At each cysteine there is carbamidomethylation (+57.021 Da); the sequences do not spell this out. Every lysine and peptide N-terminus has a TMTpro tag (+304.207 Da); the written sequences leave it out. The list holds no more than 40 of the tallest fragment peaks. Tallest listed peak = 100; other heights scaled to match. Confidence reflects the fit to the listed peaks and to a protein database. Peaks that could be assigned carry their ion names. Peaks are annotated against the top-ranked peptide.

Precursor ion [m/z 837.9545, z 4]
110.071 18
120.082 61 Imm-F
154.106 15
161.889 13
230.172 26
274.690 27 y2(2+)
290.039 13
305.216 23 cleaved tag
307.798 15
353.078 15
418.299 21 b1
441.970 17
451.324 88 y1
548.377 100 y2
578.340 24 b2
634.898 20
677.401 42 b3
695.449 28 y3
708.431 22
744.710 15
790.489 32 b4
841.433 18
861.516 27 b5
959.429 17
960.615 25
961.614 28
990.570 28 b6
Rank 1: LCVIAECGELKEGDDWGIFPK
Posterior probability: 90%
Other contenders: -
Formula: C132[13C]21H241N29[15N]6O43S2 | Error: +5.2 ppm | Explained intensity: 64% | Bond coverage: 9 of 20 | Protein: Peptidyl-prolyl cis-trans isomerase D (Ppid, Q9CR16) | Position in protein: 175-195 | Residues whose order the peaks leave open: C7-I18

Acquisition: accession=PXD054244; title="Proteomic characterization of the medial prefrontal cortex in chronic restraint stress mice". This one is from Mus musculus. The proteins had been digested by trypsin. Spectra from Orbitrap Fusion Lumos.